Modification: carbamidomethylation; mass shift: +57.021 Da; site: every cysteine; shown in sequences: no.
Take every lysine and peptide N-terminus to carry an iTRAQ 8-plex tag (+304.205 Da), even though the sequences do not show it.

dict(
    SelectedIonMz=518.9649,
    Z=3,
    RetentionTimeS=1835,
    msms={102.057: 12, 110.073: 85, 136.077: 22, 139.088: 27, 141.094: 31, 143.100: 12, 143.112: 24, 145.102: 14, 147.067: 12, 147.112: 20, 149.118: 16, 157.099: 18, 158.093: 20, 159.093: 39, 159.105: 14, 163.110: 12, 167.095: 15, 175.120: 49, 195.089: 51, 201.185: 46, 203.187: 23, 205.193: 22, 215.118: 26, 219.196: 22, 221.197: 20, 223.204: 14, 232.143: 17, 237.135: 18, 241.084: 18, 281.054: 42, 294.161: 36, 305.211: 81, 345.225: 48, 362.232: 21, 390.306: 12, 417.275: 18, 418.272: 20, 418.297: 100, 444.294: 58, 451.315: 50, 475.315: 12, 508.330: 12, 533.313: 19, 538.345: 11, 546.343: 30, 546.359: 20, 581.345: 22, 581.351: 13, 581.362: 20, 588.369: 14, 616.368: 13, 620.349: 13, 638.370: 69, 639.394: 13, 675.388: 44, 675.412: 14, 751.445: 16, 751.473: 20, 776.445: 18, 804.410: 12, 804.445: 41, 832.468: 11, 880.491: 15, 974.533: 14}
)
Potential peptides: {"IQEEIGHVIGR": 0.99}
Monoisotopic mass: 1553.8832 Da
Precursor mass error: -6.7 ppm
Cleavages seen: 10 of 10
Measured neutral mass: 1553.873 Da
Fragment assignments: 102.057 -> imm. E | 110.073 -> imm. H | 158.093 -> y1-NH3 | 175.120 -> y1 | 215.118 -> y2-NH3 | 232.143 -> y2 | 305.211 -> intact tag | 345.225 -> y3 | 390.306 -> a1 | 418.297 -> b1 | 444.294 -> y4 | 546.359 -> b2 | 581.351 -> y5 | 638.370 -> y6 | 675.388 -> b3 | 751.445 -> y7 | 776.445 -> a4 | 804.445 -> b4 | 880.491 -> y8 | 974.533 -> b6

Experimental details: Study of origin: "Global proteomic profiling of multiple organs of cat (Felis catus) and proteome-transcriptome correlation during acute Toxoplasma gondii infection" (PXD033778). This sample is of Felis catus origin. Sample conditions: time: 7 days post-infection. Digestion protease: trypsin. Source instrument: TripleTOF 5600.